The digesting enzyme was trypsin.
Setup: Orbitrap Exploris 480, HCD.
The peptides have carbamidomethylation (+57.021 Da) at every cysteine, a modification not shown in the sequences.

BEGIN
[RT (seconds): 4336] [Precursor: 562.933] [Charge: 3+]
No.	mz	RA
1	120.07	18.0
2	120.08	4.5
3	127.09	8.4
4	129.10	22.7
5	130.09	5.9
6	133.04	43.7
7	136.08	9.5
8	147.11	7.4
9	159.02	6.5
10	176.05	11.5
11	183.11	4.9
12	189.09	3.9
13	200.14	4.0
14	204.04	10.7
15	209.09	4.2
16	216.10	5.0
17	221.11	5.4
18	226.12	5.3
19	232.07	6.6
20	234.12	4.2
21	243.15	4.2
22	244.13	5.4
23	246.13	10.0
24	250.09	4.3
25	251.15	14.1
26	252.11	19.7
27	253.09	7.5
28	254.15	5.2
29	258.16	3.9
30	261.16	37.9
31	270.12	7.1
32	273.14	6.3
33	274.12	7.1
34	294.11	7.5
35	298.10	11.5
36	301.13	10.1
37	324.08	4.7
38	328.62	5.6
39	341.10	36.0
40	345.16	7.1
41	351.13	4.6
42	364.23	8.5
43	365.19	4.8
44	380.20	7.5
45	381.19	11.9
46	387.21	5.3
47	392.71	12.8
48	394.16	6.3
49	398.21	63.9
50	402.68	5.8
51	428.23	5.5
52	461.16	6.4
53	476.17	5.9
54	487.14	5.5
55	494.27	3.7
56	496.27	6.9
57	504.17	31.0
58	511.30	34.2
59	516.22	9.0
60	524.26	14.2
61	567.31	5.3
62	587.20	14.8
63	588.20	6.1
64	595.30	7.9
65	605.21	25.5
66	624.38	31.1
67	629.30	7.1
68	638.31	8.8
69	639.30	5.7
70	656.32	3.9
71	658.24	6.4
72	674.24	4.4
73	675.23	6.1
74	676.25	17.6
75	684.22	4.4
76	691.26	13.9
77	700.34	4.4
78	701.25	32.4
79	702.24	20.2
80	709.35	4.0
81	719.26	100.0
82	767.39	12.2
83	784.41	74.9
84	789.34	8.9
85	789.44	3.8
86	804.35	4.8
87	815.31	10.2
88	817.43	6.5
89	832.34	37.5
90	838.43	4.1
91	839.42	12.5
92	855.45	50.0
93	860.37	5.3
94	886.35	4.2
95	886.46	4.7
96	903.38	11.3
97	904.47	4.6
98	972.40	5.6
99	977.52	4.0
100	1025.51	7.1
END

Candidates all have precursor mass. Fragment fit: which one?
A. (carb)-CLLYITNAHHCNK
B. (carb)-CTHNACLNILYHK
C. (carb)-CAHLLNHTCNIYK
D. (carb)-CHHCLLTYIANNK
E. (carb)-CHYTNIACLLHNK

Choice E ((carb)-CHYTNIACLLHNK). Compare the matched b and y ions: 4 for A, 2 for B, 3 for C, 4 for D and 16 for E.

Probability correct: 0.90
Labelled peaks: b5 719.26; y6 784.41; y3 398.21; y7 855.45; Imm-C(cam) 133.04; y2 261.16; b6 832.34; b2 341.10; y4 511.30; b5-H2O 701.25; y5 624.38; b3 504.17; b4 605.21; y1-H2O 129.10; int. HN 252.11; b4-H2O 587.20; int. CLLH 524.26; int. LH 251.15; a5 691.26; y6^2+ 392.71; y6-NH3 767.39; y3-NH3 381.19; a1 176.05; b7 903.38; b1 204.04; b6-NH3 815.31; int. HY 301.13; int. CL-CO 246.13; Imm-Y 136.08; int. HYTN 516.22; int. LLH 364.23; b4-H2O^2+ 294.11; y3-H2O 380.20; y1 147.11; int. IAC 345.16; int. CL 274.12; int. AC 232.07; int. HY-CO 273.14; y1-NH3 130.09; a3 476.17; y7^2+ 428.23; y2-NH3 244.13; int. CLL 387.21; int. TN 216.10; int. LHN 365.19; a6 804.35; b5-H2O^2+ 351.13; y2-H2O 243.15; b7-NH3 886.35; y4-NH3 494.27